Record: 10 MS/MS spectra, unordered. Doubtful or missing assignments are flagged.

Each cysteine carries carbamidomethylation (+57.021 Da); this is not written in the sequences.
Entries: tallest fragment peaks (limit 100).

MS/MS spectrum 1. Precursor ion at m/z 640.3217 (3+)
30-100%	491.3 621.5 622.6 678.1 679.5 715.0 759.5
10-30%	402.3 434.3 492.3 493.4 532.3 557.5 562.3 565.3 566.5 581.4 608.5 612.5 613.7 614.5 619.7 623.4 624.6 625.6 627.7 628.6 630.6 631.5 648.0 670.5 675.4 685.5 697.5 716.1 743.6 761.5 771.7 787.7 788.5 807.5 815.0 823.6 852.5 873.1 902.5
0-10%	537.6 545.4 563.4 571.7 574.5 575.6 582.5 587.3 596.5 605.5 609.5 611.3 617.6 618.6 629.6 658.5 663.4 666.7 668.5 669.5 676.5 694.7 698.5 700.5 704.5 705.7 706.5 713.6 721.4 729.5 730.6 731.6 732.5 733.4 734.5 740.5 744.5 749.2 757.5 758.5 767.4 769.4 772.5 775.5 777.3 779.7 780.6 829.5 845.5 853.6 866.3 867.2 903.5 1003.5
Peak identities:
434.3  y4
491.3  y5 +G
562.3  y6 +A
675.4  y7 +I
788.5  y8 +I
845.5  y9 +G
1003.5  y11 +GT
758.5  y16++
532.3  b4
700.5  b6 +PA
622.6  b12++
679.5  b13++ +I
715.0  b14++ +A
743.6  b15++ +G
807.5  b17++ +GA
873.1  b18++ +M
611.3  b5-H2O
492.3  y5 13C
563.4  y6 13C
676.5  y7 13C
Peptide call: (+26)-VFMQPASEGTGIIAGGAMR, 0.80 or another sequence or form, 0.20

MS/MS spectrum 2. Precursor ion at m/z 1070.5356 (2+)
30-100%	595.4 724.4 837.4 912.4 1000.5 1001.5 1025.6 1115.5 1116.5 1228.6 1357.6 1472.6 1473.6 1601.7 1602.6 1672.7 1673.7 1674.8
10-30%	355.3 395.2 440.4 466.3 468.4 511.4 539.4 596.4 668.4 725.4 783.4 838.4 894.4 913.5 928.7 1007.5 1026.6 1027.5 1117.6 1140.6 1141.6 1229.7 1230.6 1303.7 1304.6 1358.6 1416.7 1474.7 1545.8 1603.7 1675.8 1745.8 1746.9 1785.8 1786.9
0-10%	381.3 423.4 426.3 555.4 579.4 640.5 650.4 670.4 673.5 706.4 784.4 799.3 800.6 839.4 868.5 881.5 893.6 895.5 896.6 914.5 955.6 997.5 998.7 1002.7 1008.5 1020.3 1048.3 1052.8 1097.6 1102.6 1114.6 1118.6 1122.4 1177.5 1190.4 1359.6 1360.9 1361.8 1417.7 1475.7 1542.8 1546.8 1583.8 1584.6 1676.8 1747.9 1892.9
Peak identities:
395.2  y3 +FTK
466.3  y4 +A
595.4  y5 +E
724.4  y6 +Q(deam)
837.4  y7 +L
1000.5  y8 +Y
1115.5  y9 +D
1228.6  y10 +I
1357.6  y11 +E
1472.6  y12 +D
1601.7  y13 +E
1672.7  y14 +A
1785.8  y15 +L
893.6  y15++
355.3  b4
468.4  b5 +L
539.4  b6 +A
668.4  b7 +E
783.4  b8 +D
912.4  b9 +E
1025.6  b10 +I
1140.6  b11 +D
1303.7  b12 +Y
1416.7  b13 +L
1545.8  b14 +Q(deam)
1745.8  b16 +EA
1892.9  b17 +F
706.4  y6-H2O
1097.6  y9-H2O
670.4  y11-H2O++
1583.8  y13-H2O
650.4  b7-H2O
894.4  b9-H2O
1007.5  b10-H2O
440.4  a5
511.4  a6
640.5  a7
596.4  y5 13C
725.4  y6 13C
784.4  b8 13C
838.4  y7 13C
895.5  b9-H2O 13C
913.5  b9 13C
1001.5  y8 13C
1008.5  b10-H2O 13C
1026.6  b10 13C
1116.5  y9 13C
1141.6  b11 13C
1229.7  y10 13C
1304.6  b12 13C
1358.6  y11 13C
1417.7  b13 13C
1473.6  y12 13C
1546.8  b14 13C
1602.6  y13 13C
1673.7  y14 13C
1746.9  b16 13C
1786.9  y15 13C
Peptide call: LGLALAEDEIDYLQ(deam)EAFTK, 0.99
Modifications: deamidation on Q14

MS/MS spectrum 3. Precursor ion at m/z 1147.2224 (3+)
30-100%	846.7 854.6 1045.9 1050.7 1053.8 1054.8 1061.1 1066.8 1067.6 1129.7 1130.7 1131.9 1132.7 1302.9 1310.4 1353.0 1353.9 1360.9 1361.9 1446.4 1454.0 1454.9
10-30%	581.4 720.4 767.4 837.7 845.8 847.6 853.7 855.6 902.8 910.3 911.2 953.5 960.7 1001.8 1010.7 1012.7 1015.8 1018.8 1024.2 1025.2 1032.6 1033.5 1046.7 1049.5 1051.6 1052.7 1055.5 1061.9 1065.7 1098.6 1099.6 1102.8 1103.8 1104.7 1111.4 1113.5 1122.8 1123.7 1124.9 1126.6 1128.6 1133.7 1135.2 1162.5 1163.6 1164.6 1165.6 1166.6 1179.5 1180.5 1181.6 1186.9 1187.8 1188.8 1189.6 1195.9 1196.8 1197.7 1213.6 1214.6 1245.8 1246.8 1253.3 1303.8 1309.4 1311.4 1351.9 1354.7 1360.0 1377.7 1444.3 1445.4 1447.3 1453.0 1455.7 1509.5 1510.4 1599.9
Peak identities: none
Peptide call: unassigned

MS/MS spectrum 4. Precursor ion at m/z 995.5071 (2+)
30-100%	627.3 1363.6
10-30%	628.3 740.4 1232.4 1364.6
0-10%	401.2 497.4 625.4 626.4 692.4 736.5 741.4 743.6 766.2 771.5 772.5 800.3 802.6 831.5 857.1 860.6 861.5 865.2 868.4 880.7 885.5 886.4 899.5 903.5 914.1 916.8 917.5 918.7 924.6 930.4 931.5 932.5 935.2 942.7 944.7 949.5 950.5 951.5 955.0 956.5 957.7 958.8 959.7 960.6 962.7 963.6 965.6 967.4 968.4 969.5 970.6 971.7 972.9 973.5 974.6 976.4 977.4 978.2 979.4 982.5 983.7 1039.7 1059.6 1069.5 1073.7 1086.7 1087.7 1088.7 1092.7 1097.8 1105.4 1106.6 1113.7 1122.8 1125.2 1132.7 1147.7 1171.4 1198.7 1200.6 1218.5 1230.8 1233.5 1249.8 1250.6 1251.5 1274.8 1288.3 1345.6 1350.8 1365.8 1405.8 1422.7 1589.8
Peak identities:
401.2  y3 +PER
627.3  y5 +PE
740.4  y6 +I
903.5  y7 +Y
1105.4  y9 +DS
1218.5  y10 +L
1422.7  y12 +GF
625.4  b6
772.5  b7 +F
1250.6  b11
1363.6  b12 +I
1200.6  y10-H2O
982.5  b9-H2O
1069.5  b10-H2O
1232.4  b11-H2O
1345.6  b12-H2O
628.3  y5 13C
741.4  y6 13C
1106.6  y9 13C
1233.5  b11-H2O 13C
1251.5  b11 13C
1364.6  b12 13C
Peptide call: (fo)-ILELAGFLDSYIPEPER, 0.45 or (fo)-IIELAGFLDSYIPEPER, 0.45

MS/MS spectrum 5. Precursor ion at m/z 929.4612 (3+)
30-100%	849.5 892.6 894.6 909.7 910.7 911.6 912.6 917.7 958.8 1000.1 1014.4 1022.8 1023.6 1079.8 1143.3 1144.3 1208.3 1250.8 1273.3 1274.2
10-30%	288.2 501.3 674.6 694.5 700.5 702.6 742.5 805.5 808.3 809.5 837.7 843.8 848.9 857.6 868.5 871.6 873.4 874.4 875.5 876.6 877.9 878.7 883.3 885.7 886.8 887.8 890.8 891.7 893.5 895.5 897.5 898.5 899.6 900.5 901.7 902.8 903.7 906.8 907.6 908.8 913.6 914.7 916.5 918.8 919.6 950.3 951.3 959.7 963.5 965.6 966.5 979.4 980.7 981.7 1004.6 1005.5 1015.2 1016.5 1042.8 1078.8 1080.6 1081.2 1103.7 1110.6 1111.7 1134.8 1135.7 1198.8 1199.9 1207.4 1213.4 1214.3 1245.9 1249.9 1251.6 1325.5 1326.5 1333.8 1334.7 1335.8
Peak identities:
288.2  y2 +IR
694.5  y5 +KYD
837.7  y13++
894.6  y14++ +N
958.8  y15++ +Q
1022.8  y16++ +Q(deam)
1079.8  y17++ +L
1143.3  y18++ +Q
1273.3  y20++ +MQ
501.3  b4
742.5  b6 +QL
871.6  b7 +Q(deam)
Peptide call: LQMQQLQ(deam)QNNIVYFDLDKYDIR, 0.40 or LQMQQLQQN(deam)NIVYFDLDKYDIR, 0.15 or LQMQQLQQ(deam)NNIVYFDLDKYDIR, 0.15 or LQMQQLQQNN(deam)IVYFDLDKYDIR, 0.15 or another sequence or form, 0.15

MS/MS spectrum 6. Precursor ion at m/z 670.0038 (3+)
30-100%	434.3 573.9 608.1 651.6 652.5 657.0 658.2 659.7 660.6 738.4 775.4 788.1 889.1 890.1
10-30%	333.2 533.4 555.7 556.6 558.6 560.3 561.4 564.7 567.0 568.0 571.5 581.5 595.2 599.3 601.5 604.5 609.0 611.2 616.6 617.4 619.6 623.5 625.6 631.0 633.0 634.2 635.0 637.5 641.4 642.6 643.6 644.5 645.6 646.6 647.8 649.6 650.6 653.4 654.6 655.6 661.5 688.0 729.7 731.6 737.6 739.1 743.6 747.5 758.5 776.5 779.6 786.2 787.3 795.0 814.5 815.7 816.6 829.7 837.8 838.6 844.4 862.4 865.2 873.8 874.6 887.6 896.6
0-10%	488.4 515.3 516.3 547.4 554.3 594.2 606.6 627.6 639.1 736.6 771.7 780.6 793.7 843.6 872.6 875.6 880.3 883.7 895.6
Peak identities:
333.2  y3 +SAR
434.3  y4 +T
547.4  y5 +L
775.4  y7 +NN
488.4  y9++ +TV
573.9  y11++ +GN
688.0  y13++ +N(deam)L
738.4  y14++ +T
795.0  y15++ +I
533.4  b5
634.2  b6 +T
862.4  b8 +N(deam)L
788.1  b15++
838.6  b16++ +T
776.5  y7 13C
Peptide call: FNSAITN(deam)LGNTVNNLTSAR, 0.70 or FNSAITNLGN(deam)TVNNLTSAR, 0.25

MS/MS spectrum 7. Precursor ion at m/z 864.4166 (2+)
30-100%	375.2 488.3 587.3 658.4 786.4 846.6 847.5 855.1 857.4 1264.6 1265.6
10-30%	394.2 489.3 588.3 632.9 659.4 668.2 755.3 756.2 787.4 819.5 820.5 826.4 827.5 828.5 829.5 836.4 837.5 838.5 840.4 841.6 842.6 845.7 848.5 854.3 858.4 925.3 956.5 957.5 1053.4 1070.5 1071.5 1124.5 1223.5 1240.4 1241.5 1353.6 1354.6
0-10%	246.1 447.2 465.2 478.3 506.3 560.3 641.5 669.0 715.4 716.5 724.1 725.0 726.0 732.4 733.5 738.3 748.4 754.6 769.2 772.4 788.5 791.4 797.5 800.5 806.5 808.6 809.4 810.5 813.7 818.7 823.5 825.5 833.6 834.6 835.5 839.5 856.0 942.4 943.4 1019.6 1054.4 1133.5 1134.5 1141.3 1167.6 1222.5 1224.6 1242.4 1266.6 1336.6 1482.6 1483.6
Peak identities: none
Peptide call: unassigned

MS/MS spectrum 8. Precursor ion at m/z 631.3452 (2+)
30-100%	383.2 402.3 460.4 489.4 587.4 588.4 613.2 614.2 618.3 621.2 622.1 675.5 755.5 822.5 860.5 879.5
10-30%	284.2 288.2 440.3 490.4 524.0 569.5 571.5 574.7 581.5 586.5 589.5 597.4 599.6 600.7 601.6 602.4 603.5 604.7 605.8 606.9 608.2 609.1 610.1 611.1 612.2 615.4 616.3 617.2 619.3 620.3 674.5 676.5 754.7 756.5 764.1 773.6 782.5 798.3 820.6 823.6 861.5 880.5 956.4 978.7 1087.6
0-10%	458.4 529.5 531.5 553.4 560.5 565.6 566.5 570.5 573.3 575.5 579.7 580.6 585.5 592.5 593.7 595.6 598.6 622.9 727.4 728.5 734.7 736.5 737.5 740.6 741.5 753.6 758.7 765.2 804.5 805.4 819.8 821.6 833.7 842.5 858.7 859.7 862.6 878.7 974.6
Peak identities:
288.2  y2 +LR
402.3  y3 +N
489.4  y4 +S
588.4  y5 +V
675.5  y6 +S
822.5  y7 +F
879.5  y8 +G
978.7  y9 +V
284.2  b3 +(ac)-AGL
383.2  b4 +V
440.3  b5 +G
587.4  b6 +F
674.5  b7 +S
773.6  b8 +V
860.5  b9 +S
974.6  b10 +N
1087.6  b11 +L
804.5  y7-H2O
755.5  b8-H2O
842.5  b9-H2O
490.4  y4 13C
589.5  y5 13C
676.5  y6 13C
756.5  b8-H2O 13C
823.6  y7 13C
880.5  y8 13C
Peptide call: (ac)-AGLVGFSVSNLR, 0.90
Modifications: acetylation on the N-terminus

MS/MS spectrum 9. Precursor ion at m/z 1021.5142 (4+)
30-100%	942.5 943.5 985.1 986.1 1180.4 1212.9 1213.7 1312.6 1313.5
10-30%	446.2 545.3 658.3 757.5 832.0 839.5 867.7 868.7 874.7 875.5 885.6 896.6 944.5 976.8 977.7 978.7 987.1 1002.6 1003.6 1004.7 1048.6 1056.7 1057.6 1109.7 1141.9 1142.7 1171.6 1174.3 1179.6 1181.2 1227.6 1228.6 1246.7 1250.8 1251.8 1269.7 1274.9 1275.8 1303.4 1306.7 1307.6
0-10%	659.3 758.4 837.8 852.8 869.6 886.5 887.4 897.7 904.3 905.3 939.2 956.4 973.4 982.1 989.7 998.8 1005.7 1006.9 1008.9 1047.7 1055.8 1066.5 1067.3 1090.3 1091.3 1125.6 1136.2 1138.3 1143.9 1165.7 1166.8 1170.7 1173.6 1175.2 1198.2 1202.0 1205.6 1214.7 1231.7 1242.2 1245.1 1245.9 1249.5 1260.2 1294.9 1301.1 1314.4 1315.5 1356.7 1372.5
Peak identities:
446.2  y4
545.3  y5 +V
658.3  y6 +L
757.5  y7 +V
885.6  y8 +Q
942.5  y9 +G
1170.7  y11 +DL
1227.6  y12 +G
1294.9  y37+++
896.6  b17++
1091.3  b20++ +YP(ox)I
1313.5  b24++
1356.7  b25++ +S
1180.4  b34+++
887.4  b8-H2O
659.3  y6 13C
758.4  y7 13C
886.5  y8 13C
943.5  y9 13C
1228.6  y12 13C
Peptide call: ISEETHHALTELSTNAGYP(ox)ITETLSGSGDLGQVLVDAIK, 0.30 or ISEETH(ox)HALTELSTNAGYPITETLSGSGDLGQVLVDAIK, 0.15 or ISEETHH(ox)ALTELSTNAGYPITETLSGSGDLGQVLVDAIK, 0.15 or another sequence or form, 0.40

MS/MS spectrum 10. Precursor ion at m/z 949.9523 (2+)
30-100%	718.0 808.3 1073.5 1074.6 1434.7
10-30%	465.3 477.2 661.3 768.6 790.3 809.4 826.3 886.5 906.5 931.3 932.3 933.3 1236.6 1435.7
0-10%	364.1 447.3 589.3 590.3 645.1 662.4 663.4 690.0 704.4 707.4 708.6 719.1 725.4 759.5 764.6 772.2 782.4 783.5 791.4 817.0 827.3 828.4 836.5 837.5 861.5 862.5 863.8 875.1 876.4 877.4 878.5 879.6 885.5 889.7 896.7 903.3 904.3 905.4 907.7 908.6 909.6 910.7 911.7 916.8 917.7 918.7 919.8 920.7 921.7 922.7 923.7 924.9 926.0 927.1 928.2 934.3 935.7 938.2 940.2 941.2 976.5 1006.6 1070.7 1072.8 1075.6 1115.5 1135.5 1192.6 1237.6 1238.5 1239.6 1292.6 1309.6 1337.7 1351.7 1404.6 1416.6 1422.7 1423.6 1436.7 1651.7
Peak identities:
477.2  y5
590.3  y6 +L
661.3  y7 +A
861.5  y9 +SL
976.5  y10 +N(deam)
1073.5  y11 +P
1236.6  y12 +Y
1337.7  y13 +T
1434.7  y14 +P
718.0  y14++
768.6  y15++ +T
364.1  b3 +TFD
465.3  b4 +T
663.4  b6 +PT
826.3  b7 +Y
1309.6  b12
1422.7  b13 +L
1416.6  y14-H2O
817.0  y16-H2O++
447.3  b4-H2O
808.3  b7-H2O
905.4  b8-H2O
1292.6  b12-NH3
1404.6  b13-H2O
662.4  y7 13C
809.4  b7-H2O 13C
827.3  b7 13C
862.5  y9 13C
1074.6  y11 13C
1237.6  y12 13C
1423.6  b13 13C
1435.7  y14 13C
Peptide call: TFDTPTYPN(deam)SLALSADGK, 0.95
Modifications: deamidation on N9

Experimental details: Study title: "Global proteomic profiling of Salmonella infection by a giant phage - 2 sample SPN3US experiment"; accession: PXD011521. The digesting enzyme was trypsin. What were the spectra measured on? LTQ Orbitrap Velos. Fragments were measured at unit resolution, so match them within 0.5 m/z.